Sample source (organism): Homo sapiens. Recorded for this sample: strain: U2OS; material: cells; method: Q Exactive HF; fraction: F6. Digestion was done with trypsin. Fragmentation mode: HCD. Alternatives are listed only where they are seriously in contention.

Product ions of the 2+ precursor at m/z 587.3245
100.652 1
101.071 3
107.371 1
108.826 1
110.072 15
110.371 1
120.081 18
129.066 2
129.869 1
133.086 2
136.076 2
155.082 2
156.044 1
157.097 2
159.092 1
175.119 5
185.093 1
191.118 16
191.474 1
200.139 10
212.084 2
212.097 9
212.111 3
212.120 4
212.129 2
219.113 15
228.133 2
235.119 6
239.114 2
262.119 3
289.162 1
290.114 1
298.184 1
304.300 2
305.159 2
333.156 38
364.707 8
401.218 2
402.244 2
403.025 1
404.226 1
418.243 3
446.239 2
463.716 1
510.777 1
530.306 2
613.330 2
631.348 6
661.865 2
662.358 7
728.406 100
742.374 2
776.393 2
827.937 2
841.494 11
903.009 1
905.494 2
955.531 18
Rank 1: AFNLPTQLNR (firm)
Modified residues: none
Molecular formula: C52H84N16O15
Theoretical neutral mass: 1172.6302 Da
Cleavages seen: 8 of 9
Protein: Zinc finger protein 780B (ZNF780B, Q9Y6R6)
Residues: 229-238
Species: Homo sapiens
Residues whose order the peaks leave open: A1-F2
Peak assignments: 101.071 (imm. Q); 120.081 (imm. F); 175.119 (y1); 191.118 (a2); 200.139 (NL-CO internal); 219.113 (b2); 228.133 (NL internal); 262.119 (FN internal); 289.162 (y2); 305.159 (a3); 333.156 (b3); 364.707 (y6^2); 402.244 (y3); 418.243 (a4); 446.239 (b4); 530.306 (y4); 631.348 (y5); 728.406 (y6); 841.494 (y7); 955.531 (y8)